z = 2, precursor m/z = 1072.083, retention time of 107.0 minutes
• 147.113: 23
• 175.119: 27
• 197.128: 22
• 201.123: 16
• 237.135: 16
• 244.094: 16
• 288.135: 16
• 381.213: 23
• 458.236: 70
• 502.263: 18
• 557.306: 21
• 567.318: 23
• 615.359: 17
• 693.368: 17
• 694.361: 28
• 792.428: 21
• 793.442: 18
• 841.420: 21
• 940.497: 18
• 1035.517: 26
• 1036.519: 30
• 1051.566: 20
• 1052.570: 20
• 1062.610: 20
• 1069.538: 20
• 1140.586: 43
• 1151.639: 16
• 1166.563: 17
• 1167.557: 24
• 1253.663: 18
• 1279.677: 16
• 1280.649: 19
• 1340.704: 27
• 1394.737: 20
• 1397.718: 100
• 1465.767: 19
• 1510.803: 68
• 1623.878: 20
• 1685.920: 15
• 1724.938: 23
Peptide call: FSALTILGSIAEVFHVPEGR 99%
Modified residues: none | Chemical formula: C99H155N25O28 | Theoretical neutral mass: 2142.1473 Da | Bond coverage: 14 of 19 | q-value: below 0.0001 | From protein: tRNA (32-2'-O)-methyltransferase regulator THADA (THADA, Q6YHU6) | Position in protein: 753-772 | Species: Homo sapiens | Order not fixed by the main ion series: F1-L4, P17-G19
Peaks accounted for: y1 = 175.119 | internal VP = 197.128 | internal SI = 201.123 | internal HV = 237.135 | b3-H2O = 288.135 | y4 = 458.236 | b5-H2O = 502.263 | y5 = 557.306 | b6-H2O = 615.359 | y6 = 694.361 | y7 = 841.420 | y8 = 940.497 | y9 = 1069.538 | y10 = 1140.586 | y11 = 1253.663 | y12 = 1340.704 | y13 = 1397.718 | y14 = 1510.803 | y15 = 1623.878 | b16 = 1685.920 | y16 = 1724.938

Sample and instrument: The biological material was derived from Homo sapiens. Protease: trypsin. These are HCD spectra acquired on Q Exactive HF.